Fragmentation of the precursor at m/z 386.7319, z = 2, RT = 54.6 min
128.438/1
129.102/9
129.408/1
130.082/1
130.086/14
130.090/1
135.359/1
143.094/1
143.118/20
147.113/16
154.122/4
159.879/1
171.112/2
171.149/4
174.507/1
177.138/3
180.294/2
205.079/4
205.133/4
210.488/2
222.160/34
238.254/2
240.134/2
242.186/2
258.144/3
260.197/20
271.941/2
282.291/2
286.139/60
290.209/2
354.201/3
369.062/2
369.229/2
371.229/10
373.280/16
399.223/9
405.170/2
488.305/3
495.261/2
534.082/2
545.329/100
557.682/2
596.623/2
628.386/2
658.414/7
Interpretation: GGIGDLLK, 99%
Modifications: none | Formula: C34H61N9O11 | Monoisotopic mass: 771.4491 Da | Precursor error: +0.2 ppm | Share of listed intensity explained: 73% | Bonds covered: 6 of 7 | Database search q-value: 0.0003 | Protein: Nucleoid-associated protein THSYN_15640 (THSYN_15640, A0A2K8U9H9) | Species: Candidatus Thiodictyon | Measured neutral mass: 771.449 Da
Assignments: 147.11 [y1], 260.20 [y2], 373.28 [y3], 488.31 [y4], 545.33 [y5], 658.41 [y6], 129.10 [y1-18], 130.09 [y1-17], 242.19 [y2-18], 495.26 [b6-18], 143.12 [internal GI-28], 171.11 [internal GI], 286.14 [internal IGD], 399.22 [internal IGDL]

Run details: Biological source: Candidatus Thiodictyon syntrophicum str. Cad16. Sample conditions: strain: Cad16T; genome: GCA_002813775.1; material: cells from in situ dialysis bag culture; medium: autotrophic Pfennig's medium II; setting: Lake Cadagno chemocline, in situ. The digesting enzyme was trypsin. Measured on Q Exactive (HCD).